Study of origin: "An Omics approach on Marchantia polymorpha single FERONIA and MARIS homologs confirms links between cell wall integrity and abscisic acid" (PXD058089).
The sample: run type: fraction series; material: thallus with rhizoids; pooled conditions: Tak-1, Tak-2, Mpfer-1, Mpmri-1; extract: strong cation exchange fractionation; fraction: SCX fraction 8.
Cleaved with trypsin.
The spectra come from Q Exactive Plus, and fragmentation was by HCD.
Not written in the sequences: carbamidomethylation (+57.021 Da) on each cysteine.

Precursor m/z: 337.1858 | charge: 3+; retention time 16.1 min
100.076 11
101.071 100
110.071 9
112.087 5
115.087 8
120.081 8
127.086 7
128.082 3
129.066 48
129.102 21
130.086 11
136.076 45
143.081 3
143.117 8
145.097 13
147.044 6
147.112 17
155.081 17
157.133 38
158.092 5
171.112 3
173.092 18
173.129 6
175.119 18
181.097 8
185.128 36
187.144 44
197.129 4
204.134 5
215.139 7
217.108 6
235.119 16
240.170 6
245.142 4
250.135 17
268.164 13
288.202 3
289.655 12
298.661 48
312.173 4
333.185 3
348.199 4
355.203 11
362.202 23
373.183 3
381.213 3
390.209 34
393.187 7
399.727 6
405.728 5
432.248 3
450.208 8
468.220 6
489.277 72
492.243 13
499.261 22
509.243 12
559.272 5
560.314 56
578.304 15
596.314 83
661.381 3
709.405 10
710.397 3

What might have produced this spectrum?
GAATLPHGTGK
Match confidence: 0.99

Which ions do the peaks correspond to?
101.071 a2 | 110.071 immonium H | 115.087 internal AA-CO | 129.066 b2 | 129.102 y1-H2O | 130.086 y1-NH3 | 143.081 internal AA | 147.112 y1 | 173.092 y4-NH3^2 | 187.144 internal TL-CO | 197.129 internal TL-H2O | 204.134 y2 | 215.139 internal TL | 235.119 internal PH | 250.135 y5^2 | 289.655 y6-H2O^2 | 298.661 y6^2 | 355.203 y7^2 | 362.202 y4 | 393.187 internal PHGT | 405.728 y8^2 | 450.208 internal PHGTG | 499.261 y5 | 578.304 y6-H2O | 596.314 y6 | 709.405 y7

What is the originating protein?
Large ribosomal subunit protein uL1c (AXG93_3569s1030, A0A176WHA1), residues 822 to 832 (shared; other genes: 1).

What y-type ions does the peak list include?
y1, y2, y4, y5, y6, y7 and y8.

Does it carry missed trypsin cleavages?
Count: 0.